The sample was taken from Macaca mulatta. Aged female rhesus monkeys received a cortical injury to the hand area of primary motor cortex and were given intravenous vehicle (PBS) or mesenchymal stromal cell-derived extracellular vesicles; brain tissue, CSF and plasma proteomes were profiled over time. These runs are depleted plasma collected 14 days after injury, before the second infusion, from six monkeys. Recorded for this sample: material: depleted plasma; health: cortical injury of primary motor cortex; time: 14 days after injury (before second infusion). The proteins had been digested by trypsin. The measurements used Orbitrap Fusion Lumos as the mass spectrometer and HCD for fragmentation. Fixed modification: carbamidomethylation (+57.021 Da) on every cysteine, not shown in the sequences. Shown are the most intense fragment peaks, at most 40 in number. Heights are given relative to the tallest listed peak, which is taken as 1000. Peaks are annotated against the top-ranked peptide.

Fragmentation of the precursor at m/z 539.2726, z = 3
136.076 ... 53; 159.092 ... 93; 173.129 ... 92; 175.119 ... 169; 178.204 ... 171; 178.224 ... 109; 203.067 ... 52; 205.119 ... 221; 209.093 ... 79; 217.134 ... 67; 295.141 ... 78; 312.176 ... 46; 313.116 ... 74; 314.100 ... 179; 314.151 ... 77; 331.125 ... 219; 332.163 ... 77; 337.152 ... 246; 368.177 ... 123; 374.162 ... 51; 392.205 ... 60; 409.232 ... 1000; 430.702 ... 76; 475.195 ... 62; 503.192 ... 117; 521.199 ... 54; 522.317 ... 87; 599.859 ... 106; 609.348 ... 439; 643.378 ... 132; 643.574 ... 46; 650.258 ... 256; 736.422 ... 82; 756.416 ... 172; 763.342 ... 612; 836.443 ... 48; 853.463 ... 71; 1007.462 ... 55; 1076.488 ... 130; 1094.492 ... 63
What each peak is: 175.119 (y1 +R); 312.176 (y2 +H); 409.232 (y3 +P); 205.119 (y3++); 522.317 (y4 +L); 609.348 (y5 +S); 756.416 (y6 +F); 853.463 (y7 +P); 203.067 (b2 +DS); 503.192 (b4 +YH); 650.258 (b5 +F); 763.342 (b6 +L); 430.702 (b7++ +P); 1007.462 (b8 +F); 1094.492 (b9 +S); 392.205 (y3-NH3); 836.443 (y7-NH3); 1076.488 (b9-H2O); 475.195 (a4); 314.151 (int. PFS-H2O); 332.163 (int. PFS); 136.076 (Imm-Y)
Best candidate: DSYHFLPFSLPHR 99%
Chemical formula: C77H106N20O19; Calculated monoisotopic mass: 1614.7943 Da; Explained intensity: 66%; Source protein: Clusterin (CLU, A0A5F7ZJ02); Position in protein: 242-254; Protein's organism: Macaca mulatta; Measured neutral mass: 1614.796 Da; Cleavage: one end was not made by the enzyme; Order not fixed by the main ion series: D1-S2, Y3-H4